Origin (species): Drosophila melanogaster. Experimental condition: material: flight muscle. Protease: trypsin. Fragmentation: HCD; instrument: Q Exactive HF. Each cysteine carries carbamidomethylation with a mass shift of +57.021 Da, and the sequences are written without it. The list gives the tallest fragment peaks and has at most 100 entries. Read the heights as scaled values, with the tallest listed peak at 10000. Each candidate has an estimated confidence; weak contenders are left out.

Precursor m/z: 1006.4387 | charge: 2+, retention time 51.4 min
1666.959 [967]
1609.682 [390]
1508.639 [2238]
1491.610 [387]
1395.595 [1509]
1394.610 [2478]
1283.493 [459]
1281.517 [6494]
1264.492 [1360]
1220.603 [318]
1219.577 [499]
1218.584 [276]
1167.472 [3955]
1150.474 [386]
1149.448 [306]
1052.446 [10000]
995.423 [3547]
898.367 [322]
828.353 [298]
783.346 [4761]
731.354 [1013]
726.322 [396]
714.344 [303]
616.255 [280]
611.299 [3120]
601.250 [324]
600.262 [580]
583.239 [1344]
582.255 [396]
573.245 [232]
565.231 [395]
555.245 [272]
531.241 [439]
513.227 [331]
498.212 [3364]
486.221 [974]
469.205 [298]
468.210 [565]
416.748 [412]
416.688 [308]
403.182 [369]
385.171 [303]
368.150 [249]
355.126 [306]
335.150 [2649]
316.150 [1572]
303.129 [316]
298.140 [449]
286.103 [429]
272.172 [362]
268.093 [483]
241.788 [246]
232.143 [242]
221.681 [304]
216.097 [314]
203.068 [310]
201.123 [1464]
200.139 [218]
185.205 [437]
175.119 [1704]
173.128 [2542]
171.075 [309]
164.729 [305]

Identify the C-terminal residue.
Arginine [R].

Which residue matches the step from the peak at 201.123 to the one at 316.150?
The step is 115.027; aspartate (D) has residue mass 115.027 and matches it.

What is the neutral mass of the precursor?
In daltons, 2010.863, from (m/z − 1.00728) × 2.

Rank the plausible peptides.
  SLDSTNLNDGPDGDIYCR | confident

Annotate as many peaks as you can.
175.119 y1, 335.150 y2, 498.212 y3, 611.299 y4, 726.322 y5, 783.346 y6, 898.367 y7, 995.423 y8, 1052.446 y9, 1167.472 y10, 1281.517 y11, 1394.610 y12, 1508.639 y13, 1609.682 y14, 201.123 b2, 316.150 b3, 403.182 b4, 731.354 b7, 1264.492 y11-NH3, 1491.610 y13-NH3, 298.140 b3-H2O, 385.171 b4-H2O, 486.221 b5-H2O, 600.262 b6-H2O, 601.250 b6-NH3, 173.128 a2, 203.068 int(DS), 216.097 int(TN), 303.129 int(STN)